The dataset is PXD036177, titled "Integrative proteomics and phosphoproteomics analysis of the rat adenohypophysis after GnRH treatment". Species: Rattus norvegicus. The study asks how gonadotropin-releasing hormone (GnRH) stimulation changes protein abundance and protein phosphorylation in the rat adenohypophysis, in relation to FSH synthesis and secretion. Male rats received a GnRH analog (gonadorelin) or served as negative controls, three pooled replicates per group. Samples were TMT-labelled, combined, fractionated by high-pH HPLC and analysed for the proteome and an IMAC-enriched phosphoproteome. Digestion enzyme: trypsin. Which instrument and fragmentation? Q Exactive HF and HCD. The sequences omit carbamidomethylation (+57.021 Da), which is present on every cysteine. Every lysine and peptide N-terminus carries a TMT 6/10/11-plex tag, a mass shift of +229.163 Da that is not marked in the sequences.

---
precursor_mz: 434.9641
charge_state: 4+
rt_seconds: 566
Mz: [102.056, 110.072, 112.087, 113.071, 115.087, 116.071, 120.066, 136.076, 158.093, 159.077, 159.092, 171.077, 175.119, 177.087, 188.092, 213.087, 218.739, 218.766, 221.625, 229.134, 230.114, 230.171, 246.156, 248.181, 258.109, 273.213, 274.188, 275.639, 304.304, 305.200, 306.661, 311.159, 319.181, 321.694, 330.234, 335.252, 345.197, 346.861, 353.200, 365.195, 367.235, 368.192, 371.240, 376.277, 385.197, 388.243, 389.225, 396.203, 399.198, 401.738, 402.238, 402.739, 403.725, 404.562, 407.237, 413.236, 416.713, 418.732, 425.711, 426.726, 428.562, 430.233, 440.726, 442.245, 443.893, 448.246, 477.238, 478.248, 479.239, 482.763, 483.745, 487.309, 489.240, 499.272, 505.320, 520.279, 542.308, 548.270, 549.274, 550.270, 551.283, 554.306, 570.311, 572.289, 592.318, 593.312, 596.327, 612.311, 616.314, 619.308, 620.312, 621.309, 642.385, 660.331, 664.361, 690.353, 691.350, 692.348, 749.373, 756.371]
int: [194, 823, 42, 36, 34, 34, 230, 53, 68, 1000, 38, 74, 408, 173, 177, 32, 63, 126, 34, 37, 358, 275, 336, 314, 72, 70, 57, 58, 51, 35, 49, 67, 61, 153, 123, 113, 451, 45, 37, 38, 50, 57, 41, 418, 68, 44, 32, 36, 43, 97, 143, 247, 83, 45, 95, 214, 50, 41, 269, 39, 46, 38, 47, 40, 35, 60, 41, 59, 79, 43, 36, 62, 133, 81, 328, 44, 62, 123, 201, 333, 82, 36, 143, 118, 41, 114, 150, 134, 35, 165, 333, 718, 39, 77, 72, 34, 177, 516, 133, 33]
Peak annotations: 175.119 is y_1, 246.156 is y_2, 489.240 is y_5, 345.197 is b_1, 442.245 is b_2, 499.272 is b_3, 570.311 is b_4, 482.763 is b_8 2+, 551.283 is b_9 2+, 158.093 is y_1-NH3, 229.134 is y_2-NH3, 110.072 is immonium H, 112.087 is immonium R-NH3, 230.171 is cleaved tag
Candidate peptides:
- DPGAHSLGHM(ox)GADAR (prob. 99%)
Mods: oxidation on M10
Molecular formula: C68[13C]4H114N23[15N]O24S
Calculated mass: 1735.8263 Da
Mass error: +0.6 ppm
Explained intensity: 22%
Source protein: Transcription factor 20 (Tcf20, A0A8I5YBI4)
Residues: 912-926
Taxon: Rattus norvegicus
Precursor neutral mass: 1735.827 Da